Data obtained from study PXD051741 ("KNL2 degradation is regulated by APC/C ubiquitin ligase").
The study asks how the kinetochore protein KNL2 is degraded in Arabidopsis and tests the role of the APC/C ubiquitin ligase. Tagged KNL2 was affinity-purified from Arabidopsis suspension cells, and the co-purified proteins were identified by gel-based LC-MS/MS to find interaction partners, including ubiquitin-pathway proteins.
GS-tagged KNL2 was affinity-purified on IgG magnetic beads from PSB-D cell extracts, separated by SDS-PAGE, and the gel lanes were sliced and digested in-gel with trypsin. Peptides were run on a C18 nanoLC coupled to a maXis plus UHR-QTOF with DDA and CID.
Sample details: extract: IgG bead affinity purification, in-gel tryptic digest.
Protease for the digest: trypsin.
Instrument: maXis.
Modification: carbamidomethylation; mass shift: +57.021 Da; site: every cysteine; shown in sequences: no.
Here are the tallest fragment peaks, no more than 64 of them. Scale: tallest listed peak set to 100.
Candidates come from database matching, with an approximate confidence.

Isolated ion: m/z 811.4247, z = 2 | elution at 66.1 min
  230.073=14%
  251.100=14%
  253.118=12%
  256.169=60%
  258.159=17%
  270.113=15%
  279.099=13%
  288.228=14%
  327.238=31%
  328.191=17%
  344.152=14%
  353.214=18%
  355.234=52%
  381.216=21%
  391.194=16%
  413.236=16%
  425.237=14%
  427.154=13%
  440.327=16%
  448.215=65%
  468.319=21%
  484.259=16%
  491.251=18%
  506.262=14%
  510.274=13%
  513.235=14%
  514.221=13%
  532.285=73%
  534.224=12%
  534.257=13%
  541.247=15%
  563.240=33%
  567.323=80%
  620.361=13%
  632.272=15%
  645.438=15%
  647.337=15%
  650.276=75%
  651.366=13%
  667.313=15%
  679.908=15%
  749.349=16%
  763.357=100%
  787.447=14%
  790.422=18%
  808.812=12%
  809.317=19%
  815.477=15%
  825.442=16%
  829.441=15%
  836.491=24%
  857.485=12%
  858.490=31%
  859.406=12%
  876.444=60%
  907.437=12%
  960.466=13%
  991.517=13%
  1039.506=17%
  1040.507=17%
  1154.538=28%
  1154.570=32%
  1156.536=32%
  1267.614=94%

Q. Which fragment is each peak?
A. 763.357 y_7; 1267.614 y_11; 650.276 y_6; 448.215 y_4; 256.169 b_3; 876.444 y_8; 355.234 b_4; 563.240 y_5; 327.238 a_4; 1154.538 y_10; 468.319 b_5; 491.251 int VIDY; 1040.507 y_9+i; 1039.506 y_9; 440.327 a_5; 391.194 y_3; 632.272 y_6-H2O; 279.099 int DY; 859.406 y_8-NH3

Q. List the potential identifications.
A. ALAVIDYLISN[+0.9840]GSER, high, 99%

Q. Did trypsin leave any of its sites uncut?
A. Missed cleavages: none.